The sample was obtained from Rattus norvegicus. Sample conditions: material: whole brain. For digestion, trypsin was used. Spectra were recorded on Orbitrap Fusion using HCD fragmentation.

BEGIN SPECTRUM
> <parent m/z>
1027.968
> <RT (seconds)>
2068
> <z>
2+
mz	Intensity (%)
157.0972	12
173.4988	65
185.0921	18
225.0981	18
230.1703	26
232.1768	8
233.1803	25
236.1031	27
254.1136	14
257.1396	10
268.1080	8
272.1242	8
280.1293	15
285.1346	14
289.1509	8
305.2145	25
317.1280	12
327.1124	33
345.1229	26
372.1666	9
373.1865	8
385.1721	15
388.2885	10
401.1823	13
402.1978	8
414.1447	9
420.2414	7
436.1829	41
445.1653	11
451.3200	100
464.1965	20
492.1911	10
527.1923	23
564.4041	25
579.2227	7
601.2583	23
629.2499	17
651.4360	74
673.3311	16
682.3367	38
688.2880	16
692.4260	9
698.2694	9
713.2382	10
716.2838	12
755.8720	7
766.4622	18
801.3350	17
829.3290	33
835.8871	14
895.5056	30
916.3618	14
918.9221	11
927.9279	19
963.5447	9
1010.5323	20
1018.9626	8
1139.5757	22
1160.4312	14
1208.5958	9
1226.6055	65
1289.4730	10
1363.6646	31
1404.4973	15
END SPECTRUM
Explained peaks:
mz,ion
157.0972,int. SP-CO
185.0921,int. SP
225.0981,int. HS
254.1136,int. SPS-H2O
257.1396,int. FH-CO
272.1242,int. SPS
280.1293,b3-H2O
285.1346,int. FH
305.2145,whole tag
327.1124,int. PSC(cam)-H2O
345.1229,int. PSC(cam)
372.1666,int. FHS
385.1721,b4
445.1653,int. C(cam)FH
451.3200,y1
492.1911,int. PSC(cam)F
527.1923,b5-H2O
564.4041,y2
629.2499,int. PSC(cam)FH
651.4360,y3
673.3311,y9-H2O(2+)
682.3367,y9(2+)
716.2838,int. PSC(cam)FHS
755.8720,y10(2+)
766.4622,y4
801.3350,a7
829.3290,b7
835.8871,y11(2+)
895.5056,y5
916.3618,b8
918.9221,y13-H2O(2+)
927.9279,y13(2+)
1010.5323,y6
1018.9626,precursor-H2O(2+)
1139.5757,y7
1160.4312,b10
1208.5958,y8-H2O
1226.6055,y8
1289.4730,b11
1363.6646,y9
1404.4973,b12
Top hit: (ac)-ASPSC(cam)FHSEDEDSLK(tmtpro) (prob. 99%)
Modified residues: acetylation on the N-terminus, carbamidomethylation on C5 and a TMTpro tag on K15 | Calculated mass: 2053.9223 Da